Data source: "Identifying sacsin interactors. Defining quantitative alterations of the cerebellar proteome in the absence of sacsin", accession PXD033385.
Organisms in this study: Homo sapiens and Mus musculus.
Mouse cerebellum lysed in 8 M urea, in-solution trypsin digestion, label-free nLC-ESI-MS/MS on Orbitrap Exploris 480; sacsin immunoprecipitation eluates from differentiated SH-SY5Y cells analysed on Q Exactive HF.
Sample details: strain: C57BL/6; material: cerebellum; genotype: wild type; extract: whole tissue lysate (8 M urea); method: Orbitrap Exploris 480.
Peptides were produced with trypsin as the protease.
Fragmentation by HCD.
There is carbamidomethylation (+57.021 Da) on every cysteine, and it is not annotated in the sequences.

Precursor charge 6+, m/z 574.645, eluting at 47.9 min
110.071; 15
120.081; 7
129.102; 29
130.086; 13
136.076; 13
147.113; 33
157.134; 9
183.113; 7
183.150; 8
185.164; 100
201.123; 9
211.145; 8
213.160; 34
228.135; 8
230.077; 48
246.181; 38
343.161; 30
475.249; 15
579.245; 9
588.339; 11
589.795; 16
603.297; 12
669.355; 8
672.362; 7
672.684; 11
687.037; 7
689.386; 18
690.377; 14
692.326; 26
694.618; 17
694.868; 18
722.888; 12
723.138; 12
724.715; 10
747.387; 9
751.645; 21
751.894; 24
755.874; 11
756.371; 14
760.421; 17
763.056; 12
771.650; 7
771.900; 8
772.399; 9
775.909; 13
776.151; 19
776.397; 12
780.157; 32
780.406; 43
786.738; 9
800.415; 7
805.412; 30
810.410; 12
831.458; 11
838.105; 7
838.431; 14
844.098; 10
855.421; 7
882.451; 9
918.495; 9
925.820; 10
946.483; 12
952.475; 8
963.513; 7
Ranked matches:
1. LVINDLTYHVRPPKRDLLSHEDAATLNDVK (confidence 0.85)
2. something else (confidence 0.15)
Mods: none
Molecular formula: C152H248N44O47
Explained intensity: 40%
Stretches of unproven order: L1-V2, I3-D5, T7-E21, N27-D28
Annotation: [(110.07, "H immonium"), (129.10, "y1-H2O"), (130.09, "y1-NH3"), (136.08, "Y immonium"), (147.11, "y1"), (185.16, "a2"), (213.16, "b2"), (246.18, "y2"), (343.16, "internal IND"), (475.25, "y4"), (588.34, "y5"), (672.36, "y6-NH3"), (689.39, "y6"), (760.42, "y7"), (831.46, "y8"), (925.82, "y24^3"), (946.48, "y9"), (963.51, "y25^3")]